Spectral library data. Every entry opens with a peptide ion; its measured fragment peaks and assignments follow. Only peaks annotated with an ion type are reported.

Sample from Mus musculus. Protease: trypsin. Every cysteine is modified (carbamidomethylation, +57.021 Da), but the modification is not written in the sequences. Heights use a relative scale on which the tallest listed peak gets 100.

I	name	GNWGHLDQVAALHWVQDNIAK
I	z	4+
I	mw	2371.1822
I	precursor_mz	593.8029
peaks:
(101.07 17) (immonium Q);
(110.07 100) (immonium H);
(129.10 49) (y1-H2O);
(130.09 24) (y1-NH3);
(143.12 12) (internal VA-CO);
(147.11 44) (y1);
(155.04 32) (b2-NH3);
(159.09 75) (immonium W);
(171.11 11) (internal VA);
(172.07 30) (b2);
(195.09 22) (internal GH);
(200.14 16) (y2-H2O);
(201.12 11) (y2-NH3);
(218.15 38) (y2);
(223.15 11) (internal HL-CO);
(251.15 15) (internal HL);
(322.19 11) (internal ALH);
(358.15 12) (b3);
(381.17 11) (internal WGH);
(393.22 16) (internal AALH);
(445.28 17) (y4);
(535.21 13) (b5-NH3);
(555.79 43) (y9++);
(560.30 13) (y5);
(612.33 11) (y10++);
(647.85 19) (y11++);
(683.37 56) (y12++);
(688.36 23) (y6);
(732.90 12) (y13++);
(763.31 17) (b7-NH3);
(780.34 30) (b7);
(787.43 39) (y7);
(891.37 29) (b8-NH3);
(908.40 27) (b8);
(973.51 65) (y8);
(1110.57 20) (y9)
Confidence: confident, 99%

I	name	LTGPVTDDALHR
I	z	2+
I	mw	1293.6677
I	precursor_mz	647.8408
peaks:
(110.07 9) (immonium H);
(127.09 18) (internal GP-CO);
(155.08 30) (internal GP);
(175.12 26) (y1);
(183.11 3) (internal VT-H2O);
(187.14 20) (a2);
(197.13 21) (b2-H2O);
(201.12 5) (internal VT);
(215.14 10) (b2);
(254.15 21) (b3-H2O);
(256.13 5) (internal TGP);
(312.18 13) (y2);
(355.20 9) (internal TGPV);
(414.20 7) (y7++);
(425.26 7) (y3);
(496.30 21) (y4);
(503.26 8) (y9-H2O++);
(512.26 41) (y9++);
(531.77 7) (y10-H2O++);
(540.77 46) (y10++);
(582.29 4) (y11-H2O++);
(591.30 14) (y11++);
(611.33 23) (y5);
(638.83 6) (prec-H2O++);
(726.35 36) (y6);
(809.39 4) (y7-H2O);
(827.40 100) (y7);
(926.47 27) (y8);
(1023.52 15) (y9);
(1080.54 43) (y10);
(1181.59 6) (y11)
Confidence: confident, 99%